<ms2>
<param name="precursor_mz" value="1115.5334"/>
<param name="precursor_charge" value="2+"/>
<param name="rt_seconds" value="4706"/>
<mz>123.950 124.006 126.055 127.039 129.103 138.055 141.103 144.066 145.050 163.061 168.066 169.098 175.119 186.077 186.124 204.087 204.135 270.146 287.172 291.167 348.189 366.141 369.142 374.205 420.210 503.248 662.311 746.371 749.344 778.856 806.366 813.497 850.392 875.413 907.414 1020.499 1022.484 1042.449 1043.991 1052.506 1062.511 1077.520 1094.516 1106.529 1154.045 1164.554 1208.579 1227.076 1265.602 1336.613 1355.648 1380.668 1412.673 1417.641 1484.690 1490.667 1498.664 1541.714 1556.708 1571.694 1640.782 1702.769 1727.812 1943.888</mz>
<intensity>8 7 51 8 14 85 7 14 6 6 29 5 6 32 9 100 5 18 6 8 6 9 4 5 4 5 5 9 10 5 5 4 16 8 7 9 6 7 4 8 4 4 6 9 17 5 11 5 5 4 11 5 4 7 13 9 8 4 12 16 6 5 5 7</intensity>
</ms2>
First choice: [Carbamidomethyl]-TKSESGVEFTSGITSNQESGK, 0.50; else TK[Carbamidomethyl]SESGVEFTSGITSNQESGK, 0.15
Too few site-determining ions to place the modification firmly.
Annotated peaks (best match): 129.103 -> y1-H2O | 186.124 -> y2-H2O | 204.135 -> y2 | 270.146 -> b2-NH3 | 287.172 -> b2 | 291.167 -> y3 | 374.205 -> b3 | 420.210 -> y4 | 503.248 -> b4 | 662.311 -> y6 | 746.371 -> b7 | 749.344 -> y7 | 850.392 -> y8 | 875.413 -> b8 | 1020.499 -> y10 | 1022.484 -> b9 | 1106.529 -> precursor-H2O 2+ | 1208.579 -> y12 | 1355.648 -> y13 | 1380.668 -> b13 | 1484.690 -> y14 | 1640.782 -> y16 | 1727.812 -> y17 | 1943.888 -> y19

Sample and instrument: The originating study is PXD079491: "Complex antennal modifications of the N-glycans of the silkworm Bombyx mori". The sample analysed here came from Bombyx mori. Experimental condition: extract: HILIC glycopeptide enrichment, trypsin in-solution digest. The protease used was trypsin. Instrument used: Q Exactive HF. Fragmentation used: HCD.